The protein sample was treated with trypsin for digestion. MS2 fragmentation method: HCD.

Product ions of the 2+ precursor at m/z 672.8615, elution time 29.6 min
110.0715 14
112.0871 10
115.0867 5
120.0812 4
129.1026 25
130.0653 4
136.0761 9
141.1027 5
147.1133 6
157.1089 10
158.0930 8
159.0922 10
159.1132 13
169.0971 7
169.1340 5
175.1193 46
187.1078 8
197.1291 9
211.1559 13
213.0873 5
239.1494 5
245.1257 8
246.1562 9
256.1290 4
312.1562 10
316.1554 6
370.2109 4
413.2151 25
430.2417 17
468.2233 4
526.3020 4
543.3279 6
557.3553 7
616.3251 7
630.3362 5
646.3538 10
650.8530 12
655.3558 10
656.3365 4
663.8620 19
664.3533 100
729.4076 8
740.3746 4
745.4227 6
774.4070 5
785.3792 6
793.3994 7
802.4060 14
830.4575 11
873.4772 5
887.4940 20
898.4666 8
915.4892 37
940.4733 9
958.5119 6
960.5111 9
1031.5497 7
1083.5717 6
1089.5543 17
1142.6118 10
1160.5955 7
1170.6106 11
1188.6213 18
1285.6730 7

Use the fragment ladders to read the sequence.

Given a precursor m/z of 672.8615 and a charge of 2+, the neutral mass equals 1343.708 Da.

Reading the y ions from the C-terminus, with water plus a proton (19.018) as the start:
y1 175.1193: +156.1015 = R
y ion 430.2417: +255.1224 = residues left unassigned
y ion 543.3279: +113.0862 = L/I
y ion 729.4076: +186.0797 = W
y ion 830.4575: +101.0499 = T
y ion 958.5119: +128.0544 = Q
y ion 1089.5543: +131.0424 = M
y ion 1188.6213: +99.0670 = V
Step from the last y ion to MH+: 156.09 = R

b ions read from the N-terminal end; the starting point is a proton (1.007):
b ion 616.3251: +615.3178 = residues left unassigned
b ion 802.4060: +186.0809 = W
b ion 915.4892: +113.0832 = L/I
b ion 1083.5717: +168.0825 = a mass that would fit A + P
b ion 1170.6106: +87.0389 = S
MH+ less water exceeds the last b ion by 156.09, corresponding to R

What the steps support is RVMQTWL{168.0825}SR; they leave the rest open. Each L may be isoleucine.

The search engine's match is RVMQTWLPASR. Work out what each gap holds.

168.0825: PA, 168.090 by calculation
The peptide's calculated mass is 1343.713 Da.

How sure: 0.99
Ion assignments: precursor-NH3²⁺ 664.3533, y1 175.1193, b7 915.4892, y4-NH3 413.2151, a7 887.4940, precursor-H2O²⁺ 663.8620, y10 1188.6213, y9 1089.5543, y4 430.2417, b6 802.4060, y7 830.4575, b10 1170.6106, immonium R-NH3 112.0871, y1-H2O 157.1089, a10 1142.6118, immonium W 159.0922, y2-NH3 245.1257, y6 729.4076, y1-NH3 158.0930, b7-NH3 898.4666, b5 616.3251, internal-PA 169.0971, b9 1083.5717, y5 543.3279, y8 958.5119, b6-NH3 785.3792, a6 774.4070, internal-PA-CO 141.1027, b2-NH3 239.1494, internal-PAS 256.1290, y5-NH3 526.3020